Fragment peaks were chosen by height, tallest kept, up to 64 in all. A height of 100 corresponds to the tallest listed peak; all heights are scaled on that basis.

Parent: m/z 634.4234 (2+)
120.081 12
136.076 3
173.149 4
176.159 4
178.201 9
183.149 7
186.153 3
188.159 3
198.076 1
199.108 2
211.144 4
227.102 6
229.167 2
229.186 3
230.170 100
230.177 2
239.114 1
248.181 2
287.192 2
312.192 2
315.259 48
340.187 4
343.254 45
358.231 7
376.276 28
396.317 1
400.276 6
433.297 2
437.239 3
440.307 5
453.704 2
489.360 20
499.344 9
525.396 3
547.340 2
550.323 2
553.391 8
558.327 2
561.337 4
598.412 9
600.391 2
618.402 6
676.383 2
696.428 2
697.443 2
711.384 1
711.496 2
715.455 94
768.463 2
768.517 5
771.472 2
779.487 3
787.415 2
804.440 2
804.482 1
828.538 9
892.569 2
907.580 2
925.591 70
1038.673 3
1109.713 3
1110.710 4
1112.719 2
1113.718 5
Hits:
1) [TMT6plex]-IPLPEIK[TMT6plex] (confidence 0.98)
Modifications: a TMT 6/10/11-plex tag on the N-terminus and a TMT 6/10/11-plex tag on K7
Elemental formula: C55[13C]8H108N10[15N]2O14
Monoisotopic mass: 1266.8317 Da
Share of listed intensity explained: 79%
Bonds covered: 6 of 6
Measured neutral mass: 1266.832 Da
Residues the ladder does not order: none
Assignments: intact tag = 230.170, y4 = 715.455, y6 = 925.591, a1 = 315.259, b1 = 343.254, y1 = 376.276, y2 = 489.360, y5 = 828.538, b3 = 553.391, internal-PL-CO = 183.149, y4^2 = 358.231, y3 = 618.402, internal-PE = 227.102, b2 = 440.307, internal-LPE = 340.187, internal-PL = 211.144, a3 = 525.396, internal-PLPE = 437.239, b5 = 779.487, internal-PLPEI = 550.323, y4-H2O = 697.443, y6-H2O = 907.580, internal-PE-CO = 199.108, b6 = 892.569, y3-H2O = 600.391

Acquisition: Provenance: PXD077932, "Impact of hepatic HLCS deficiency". Source species: Mus musculus. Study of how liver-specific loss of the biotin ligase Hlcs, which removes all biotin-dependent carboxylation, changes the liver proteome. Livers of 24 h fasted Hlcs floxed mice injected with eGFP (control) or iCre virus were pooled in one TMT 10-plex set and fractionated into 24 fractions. The enzyme used for digestion was trypsin. Instrument and fragmentation method: Orbitrap Fusion Lumos, HCD.